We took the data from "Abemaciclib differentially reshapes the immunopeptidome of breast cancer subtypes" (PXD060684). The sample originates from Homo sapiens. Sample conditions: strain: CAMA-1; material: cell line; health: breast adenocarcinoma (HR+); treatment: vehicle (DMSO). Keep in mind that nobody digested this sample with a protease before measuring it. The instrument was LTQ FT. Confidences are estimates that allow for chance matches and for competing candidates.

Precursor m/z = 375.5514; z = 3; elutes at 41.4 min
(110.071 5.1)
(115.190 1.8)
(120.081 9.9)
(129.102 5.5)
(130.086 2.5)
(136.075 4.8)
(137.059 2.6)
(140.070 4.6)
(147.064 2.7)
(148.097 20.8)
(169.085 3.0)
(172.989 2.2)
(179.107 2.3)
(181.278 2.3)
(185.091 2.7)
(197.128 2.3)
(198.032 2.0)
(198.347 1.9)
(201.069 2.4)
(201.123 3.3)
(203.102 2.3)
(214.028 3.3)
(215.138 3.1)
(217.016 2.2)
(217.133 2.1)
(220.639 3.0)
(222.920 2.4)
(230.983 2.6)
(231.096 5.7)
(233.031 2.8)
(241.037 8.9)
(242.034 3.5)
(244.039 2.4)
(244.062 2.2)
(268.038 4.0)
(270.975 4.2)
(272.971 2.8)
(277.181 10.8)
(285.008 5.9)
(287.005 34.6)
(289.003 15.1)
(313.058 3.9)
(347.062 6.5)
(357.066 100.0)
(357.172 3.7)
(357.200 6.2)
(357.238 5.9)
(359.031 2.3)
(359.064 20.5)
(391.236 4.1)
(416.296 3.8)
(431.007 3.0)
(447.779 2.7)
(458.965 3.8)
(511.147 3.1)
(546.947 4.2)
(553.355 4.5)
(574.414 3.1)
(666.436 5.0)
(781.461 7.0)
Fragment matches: 416.296 -> y3, 553.355 -> y4, 277.181 -> y4++, 666.436 -> y5, 781.461 -> y6, 391.236 -> y6++, 447.779 -> y7++, 231.096 -> b2, 203.102 -> a2, 110.071 -> imm(H)
Interpretation: TELDLHKRL - very likely
Mods: none
Error: -2.3 ppm
Explained intensity: 13%
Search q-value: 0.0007
Species: Homo sapiens
Observed mass: 1123.632 Da